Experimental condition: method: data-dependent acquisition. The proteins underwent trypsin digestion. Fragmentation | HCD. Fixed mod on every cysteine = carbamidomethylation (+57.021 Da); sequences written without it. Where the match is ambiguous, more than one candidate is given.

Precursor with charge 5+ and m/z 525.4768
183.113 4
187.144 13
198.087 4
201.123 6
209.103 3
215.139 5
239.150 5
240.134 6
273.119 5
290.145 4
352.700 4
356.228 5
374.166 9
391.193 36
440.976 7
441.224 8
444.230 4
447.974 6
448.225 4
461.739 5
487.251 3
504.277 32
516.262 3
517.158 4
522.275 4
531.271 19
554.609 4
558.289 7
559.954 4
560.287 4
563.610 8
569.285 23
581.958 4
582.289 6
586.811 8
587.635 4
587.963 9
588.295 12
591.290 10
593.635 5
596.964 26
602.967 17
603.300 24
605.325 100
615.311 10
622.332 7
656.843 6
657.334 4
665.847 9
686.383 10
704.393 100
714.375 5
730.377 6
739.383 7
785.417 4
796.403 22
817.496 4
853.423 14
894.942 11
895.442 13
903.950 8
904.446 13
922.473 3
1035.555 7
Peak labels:
- 290.15: y(2)
- 391.19: y(3)
- 504.28: y(4)
- 605.33: y(5)
- 704.39: y(6)
- 352.70: y(6) 2+
- 356.23: b(3)
- 558.29: b(5)
- 615.31: b(6)
- 714.38: b(7)
- 785.42: b(8)
- 922.47: b(9)
- 461.74: b(9) 2+
- 1035.56: b(10)
- 586.81: b(11) 2+
- 622.33: b(12) 2+
- 665.85: b(13) 2+
- 444.23: b(13) 3+
- 739.38: b(14) 2+
- 796.40: b(15) 2+
- 531.27: b(15) 3+
- 853.42: b(16) 2+
- 569.29: b(16) 3+
- 903.95: b(17) 2+
- 602.97: b(17) 3+
- 273.12: y(2)-NH3
- 374.17: y(3)-NH3
- 487.25: y(4)-NH3
- 588.30: y(5)-NH3
- 686.38: y(6)-H2O
- 239.15: b(2)-H2O
- 240.13: b(2)-NH3
- 656.84: b(13)-H2O 2+
- 657.33: b(13)-NH3 2+
- 730.38: b(14)-H2O 2+
- 894.94: b(17)-H2O 2+
- 895.44: b(17)-NH3 2+
- 183.11: int(VT-H2O)
- 187.14: int(TI-CO)
- 201.12: int(VT)
- 209.10: int(AH)
- 215.14: int(TI)
- 603.30: b(17) 3+ M+1
- 904.45: b(17) 2+ M+1
Peptide: KQVSDGVAHIHASFNNTIVTITDR 99%
Precursor mass error: -1.4 ppm | Share of listed intensity explained: 83% | Cleavages seen: 19 of 23 | Order taken from the database: K1-V3, S4-D5, D23-R24